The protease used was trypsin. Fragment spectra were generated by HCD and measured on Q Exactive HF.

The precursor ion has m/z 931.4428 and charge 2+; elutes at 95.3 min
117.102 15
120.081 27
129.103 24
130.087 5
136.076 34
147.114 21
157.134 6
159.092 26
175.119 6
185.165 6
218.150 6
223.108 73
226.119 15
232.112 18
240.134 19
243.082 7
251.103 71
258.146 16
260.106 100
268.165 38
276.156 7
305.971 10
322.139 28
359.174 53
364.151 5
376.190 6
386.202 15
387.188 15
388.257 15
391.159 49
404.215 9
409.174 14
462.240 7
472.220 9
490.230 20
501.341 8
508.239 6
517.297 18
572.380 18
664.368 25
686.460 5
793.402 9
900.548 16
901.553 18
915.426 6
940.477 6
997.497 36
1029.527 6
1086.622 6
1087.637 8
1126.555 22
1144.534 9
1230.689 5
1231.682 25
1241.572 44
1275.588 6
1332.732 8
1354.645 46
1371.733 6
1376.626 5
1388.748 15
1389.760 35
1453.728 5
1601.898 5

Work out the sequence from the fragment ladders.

The precursor ion (m/z 931.4428, charge 2+) has a neutral mass of 1860.871 Da.

The y series goes from the C-terminus, and its starting value is water plus a proton (19.018):
y1 147.114: +128.096 = K
y2 276.156: +129.042 = E
y3 404.215: +128.059 = Q
y4 517.297: +113.082 = L/I
y5 664.368: +147.071 = F
y6 793.402: +129.034 = E
y7 940.477: +147.075 = F
y8 997.497: +57.020 = G
y9 1126.555: +129.058 = E
y10 1241.572: +115.017 = D
y11 1354.645: +113.073 = L/I
y12 1453.728: +99.083 = V
What is left from the last y ion to MH+: 408.15 = residues not identified by this step

Series: b; read from: N-terminus; start: a proton (1.007):
b2 251.103: +250.096 = a gap that fits S + Y (order open)
b3 322.139: +71.036 = A
b4 409.174: +87.035 = S
b5 508.239: +99.065 = V

These singly charged ions give only part of the sequence: [250.096]ASVLDEGFEFLQEK. L stands for leucine or isoleucine, which have the same mass.

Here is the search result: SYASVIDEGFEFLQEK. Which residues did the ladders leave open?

Gap 250.096 -> SY (250.095)
Its calculated mass is 1860.878 Da, and the precursor gives 1860.871.

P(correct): 0.99
Labelled peaks: 147.11 [y1 +K]; 276.16 [y2 +E]; 404.22 [y3 +Q]; 517.30 [y4 +L]; 664.37 [y5 +F]; 793.40 [y6 +E]; 940.48 [y7 +F]; 997.50 [y8 +G]; 1126.56 [y9 +E]; 1241.57 [y10 +D]; 1354.65 [y11 +I]; 1453.73 [y12 +V]; 251.10 [b2 +SY]; 322.14 [b3 +A]; 409.17 [b4 +S]; 508.24 [b5 +V]; 129.10 [y1-H2O]; 130.09 [y1-NH3]; 258.15 [y2-H2O]; 386.20 [y3-H2O]; 387.19 [y3-NH3]; 391.16 [b4-H2O]; 490.23 [b5-H2O]; 223.11 [a2]; 120.08 [immonium F]; 136.08 [immonium Y]
Further peaks fit a co-eluting peptide: VC(+57.02)VLGTGSWGSALALGLAK, 2+, precursor 930.51. Ions: 218.15 [y2]; 260.11 [b2]; 359.17 [b3]; 388.26 [y4]; 501.34 [y5]; 572.38 [y6]; 900.55 [y10]; 1230.69 [y13]; 1388.75 [y15]